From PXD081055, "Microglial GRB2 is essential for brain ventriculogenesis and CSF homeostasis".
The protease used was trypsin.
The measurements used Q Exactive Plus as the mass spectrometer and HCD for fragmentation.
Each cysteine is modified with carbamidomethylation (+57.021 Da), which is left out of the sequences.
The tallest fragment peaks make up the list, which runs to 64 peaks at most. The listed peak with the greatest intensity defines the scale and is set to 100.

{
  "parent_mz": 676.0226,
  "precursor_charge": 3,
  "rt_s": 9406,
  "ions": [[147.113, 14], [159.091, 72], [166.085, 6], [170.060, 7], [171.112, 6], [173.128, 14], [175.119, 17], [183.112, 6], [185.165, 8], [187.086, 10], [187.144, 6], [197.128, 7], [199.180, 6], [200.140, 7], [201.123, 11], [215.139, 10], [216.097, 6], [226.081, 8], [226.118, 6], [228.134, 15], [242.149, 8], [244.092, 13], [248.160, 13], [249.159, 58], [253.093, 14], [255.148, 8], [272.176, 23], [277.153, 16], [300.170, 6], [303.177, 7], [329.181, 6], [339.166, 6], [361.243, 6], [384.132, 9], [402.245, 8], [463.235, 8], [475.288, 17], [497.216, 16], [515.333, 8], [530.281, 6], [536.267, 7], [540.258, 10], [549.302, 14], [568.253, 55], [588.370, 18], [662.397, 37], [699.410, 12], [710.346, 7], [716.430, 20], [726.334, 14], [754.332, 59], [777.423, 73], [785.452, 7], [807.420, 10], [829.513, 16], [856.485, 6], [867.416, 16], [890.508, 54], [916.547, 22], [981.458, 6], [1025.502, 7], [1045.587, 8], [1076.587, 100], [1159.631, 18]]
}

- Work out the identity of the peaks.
  147.113	y1 +K
248.160	y2 +T
361.243	y3 +L
475.288	y4 +N
588.370	y5 +L
716.430	y6 +Q
829.513	y7 +L
916.547	y8 +S
1045.587	y9 +E
1159.631	y10 +N
253.093	b2 +HD
384.132	b3 +M
497.216	b4 +L
568.253	b5 +A
754.332	b6 +W
867.416	b7 +I
981.458	b8 +N
540.258	a5
726.334	a6
329.181	internal-SLQ
159.091	immonium W

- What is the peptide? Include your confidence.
  HDMLAWINESLQLNLTK [high]